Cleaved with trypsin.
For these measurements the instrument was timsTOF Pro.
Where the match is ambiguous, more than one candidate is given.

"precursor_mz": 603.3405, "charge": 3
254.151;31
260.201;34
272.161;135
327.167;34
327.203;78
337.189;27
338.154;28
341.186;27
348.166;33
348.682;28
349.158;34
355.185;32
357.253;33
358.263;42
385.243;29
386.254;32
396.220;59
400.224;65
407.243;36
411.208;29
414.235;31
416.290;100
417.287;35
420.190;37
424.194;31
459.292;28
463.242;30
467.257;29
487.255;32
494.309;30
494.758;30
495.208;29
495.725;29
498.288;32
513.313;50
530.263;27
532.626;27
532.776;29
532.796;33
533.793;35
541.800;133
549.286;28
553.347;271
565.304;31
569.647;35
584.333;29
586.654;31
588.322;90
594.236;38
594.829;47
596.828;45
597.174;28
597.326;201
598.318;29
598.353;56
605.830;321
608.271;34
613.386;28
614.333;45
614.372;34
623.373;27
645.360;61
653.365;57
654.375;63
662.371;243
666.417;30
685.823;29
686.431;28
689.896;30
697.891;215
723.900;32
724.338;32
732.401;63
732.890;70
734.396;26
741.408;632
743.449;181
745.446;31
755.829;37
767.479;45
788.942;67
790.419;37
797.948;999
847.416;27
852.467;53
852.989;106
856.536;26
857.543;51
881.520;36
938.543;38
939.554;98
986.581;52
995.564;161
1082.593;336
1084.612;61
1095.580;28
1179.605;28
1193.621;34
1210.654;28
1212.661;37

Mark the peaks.
260.201  y2+
416.290  y4+
553.347  y5+
767.479  y7+
881.520  y8+
938.543  y9+
995.564  y10+
498.288  y10++
1082.593  y11+
541.800  y11++
1210.654  y12+
605.830  y12++
662.371  y13++
697.891  y14++
741.408  y15++
797.948  y16++
327.203  b3+
414.235  b4+
598.353  b6+
532.796  y11-H2O++
1193.621  y12-NH3+
596.828  y12-H2O++
653.365  y13-H2O++
732.401  y15-H2O++
732.890  y15-NH3++
788.942  y16-H2O++
396.220  b4-H2O+
467.257  b5-H2O+
852.467  b9-H2O+
254.151  int(ISA-H2O)
272.161  int(ISA)
385.243  int(ISAL)
407.243  int(IHGV)

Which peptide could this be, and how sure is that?
NVISALQSGGNTIHGVLK
Confidence: almost certain

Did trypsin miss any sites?
No missed cleavages.

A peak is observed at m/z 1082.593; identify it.
m/z 1082.593 corresponds to y11+, i.e. the last 11 residues (SGGNTIHGVLK), charge 1+.

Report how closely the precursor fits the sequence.
Error +2.5 ppm vs. calculated m/z 603.3390.